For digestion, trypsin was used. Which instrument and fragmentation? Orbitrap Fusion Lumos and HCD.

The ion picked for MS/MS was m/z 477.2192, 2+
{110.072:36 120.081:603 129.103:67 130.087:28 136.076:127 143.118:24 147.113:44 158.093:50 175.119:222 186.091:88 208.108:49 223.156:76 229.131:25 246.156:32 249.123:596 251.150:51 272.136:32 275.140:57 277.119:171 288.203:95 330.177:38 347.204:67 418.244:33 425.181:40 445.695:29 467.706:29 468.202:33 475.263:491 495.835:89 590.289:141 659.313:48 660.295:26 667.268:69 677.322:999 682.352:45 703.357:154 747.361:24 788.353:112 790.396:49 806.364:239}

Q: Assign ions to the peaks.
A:
175.119: y_1 +R
246.156: y_2 +A
347.204: y_3 +T
418.244: y_4 +A
475.263: y_5 +G
590.289: y_6 +D
677.322: y_7 +S
806.364: y_8 +E
277.119: b_2 +FE
158.093: y_1-NH3
229.131: y_2-NH3
330.177: y_3-NH3
659.313: y_7-H2O
660.295: y_7-NH3
788.353: y_8-H2O
249.123: a_2
120.081: Imm-F

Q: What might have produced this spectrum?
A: FESDGATAR
Estimated confidence: 99%

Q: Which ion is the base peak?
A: m/z 677.322 corresponds to y_7, i.e. the last 7 residues (SDGATAR), charge 1+.

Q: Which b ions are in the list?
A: b2.

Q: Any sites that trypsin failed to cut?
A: The peptide contains none.